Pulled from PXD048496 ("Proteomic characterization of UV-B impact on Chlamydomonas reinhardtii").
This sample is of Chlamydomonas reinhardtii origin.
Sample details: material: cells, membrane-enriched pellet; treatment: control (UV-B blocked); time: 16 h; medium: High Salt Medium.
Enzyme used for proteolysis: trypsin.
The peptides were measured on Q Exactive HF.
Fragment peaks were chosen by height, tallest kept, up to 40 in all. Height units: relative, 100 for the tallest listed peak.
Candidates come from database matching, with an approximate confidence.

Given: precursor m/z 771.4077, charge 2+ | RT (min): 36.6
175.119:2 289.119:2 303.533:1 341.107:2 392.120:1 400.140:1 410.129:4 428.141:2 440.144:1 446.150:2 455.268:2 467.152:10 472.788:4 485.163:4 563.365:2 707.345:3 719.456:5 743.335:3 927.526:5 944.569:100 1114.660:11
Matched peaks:
- 175.119: y1 +R
- 563.365: y4 +FIK
- 719.456: y6 +GV
- 944.569: y8 +PQ
- 472.788: y8(2+)
- 341.107: b3 +(-17.03)-QDN
- 428.141: b4 +S
- 485.163: b5 +G
- 410.129: b4-18
- 467.152: b5-18
ID: (-17.03)-QDNSGIPQGVFIKR (99%)
Formula: C68H108N20O21; Monoisotopic mass: 1540.7998 Da; Mass error: +0.7 ppm; Share of listed intensity explained: 81%; Bond coverage: 7 of 13; Protein match: RIB72 protein (CHLRE_02g091700v5, Q8LKK4)